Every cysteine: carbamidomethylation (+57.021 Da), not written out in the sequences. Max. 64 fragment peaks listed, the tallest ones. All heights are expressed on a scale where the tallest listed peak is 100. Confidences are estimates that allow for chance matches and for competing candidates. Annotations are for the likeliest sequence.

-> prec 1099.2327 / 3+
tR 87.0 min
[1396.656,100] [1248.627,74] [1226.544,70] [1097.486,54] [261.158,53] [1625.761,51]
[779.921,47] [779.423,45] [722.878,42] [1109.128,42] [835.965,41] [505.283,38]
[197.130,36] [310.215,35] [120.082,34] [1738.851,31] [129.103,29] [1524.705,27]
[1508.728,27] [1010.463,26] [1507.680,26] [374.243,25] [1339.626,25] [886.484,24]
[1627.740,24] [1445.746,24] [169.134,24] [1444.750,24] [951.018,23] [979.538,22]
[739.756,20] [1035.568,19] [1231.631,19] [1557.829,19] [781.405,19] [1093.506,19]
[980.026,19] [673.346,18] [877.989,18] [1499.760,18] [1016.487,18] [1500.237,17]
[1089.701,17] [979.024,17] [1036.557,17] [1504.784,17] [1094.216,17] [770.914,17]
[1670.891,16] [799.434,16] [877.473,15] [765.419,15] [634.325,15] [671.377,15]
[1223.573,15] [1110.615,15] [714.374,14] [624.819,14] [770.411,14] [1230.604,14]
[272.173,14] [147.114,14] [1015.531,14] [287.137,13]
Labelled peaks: y1 +K (147.114), y2 +N (261.158), y3 +L (374.243), y4 +M (505.283), y5 +E (634.325), y6 +F (781.405), y8 +ND (1010.463), y9 +S (1097.486), y10 +E (1226.544), y11 +L (1339.626), y12 +G (1396.656), y13 +Q (1524.705), y14 +T (1625.761), y15 +L (1738.851), b6 (671.377), b7 +Q (799.434), b11 (1248.627), b11 2+ (624.819), b12 2+ +P (673.346), b13 +V (1444.750), b13 2+ (722.878), b14 +L (1557.829), b14 2+ (779.423), b15 2+ +L (835.965), b16 2+ +T (886.484), b18 2+ +QG (979.024), b19 2+ +L (1035.568), y1-H2O (129.103), y13-NH3 (1507.680), y18-H2O 2+ (1015.531), b11-H2O (1230.604), b13-NH3 2+ (714.374), b14-H2O 2+ (770.411), b14-NH3 2+ (770.914), b16-H2O 2+ (877.473), PV-CO internal (169.134), PV internal (197.130), TQG internal (287.137), PVL internal (310.215), imm(F) (120.082), b14 2+ 13C (779.921), b13 13C (1445.746)
Top candidate: KGKEDLQTNSFPVLLTQGLESNDFEMLNK, probability 99%
Explained intensity: 75%
Species: Homo sapiens
Observed mass: 3294.676 Da
Order not fixed by the main ion series: K1-L6, T8-F11, N22-D23

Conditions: Sample species: Homo sapiens. Experimental condition: extract: whole proteome; method: triplex SILAC (light/medium/heavy), basic reversed-phase fractionation, Q Exactive; silac mix: light DMSO, medium lenalidomide 1 uM, heavy lenalidomide 10 uM; fraction: 16. The digesting enzyme was trypsin. Fragmentation mode: HCD.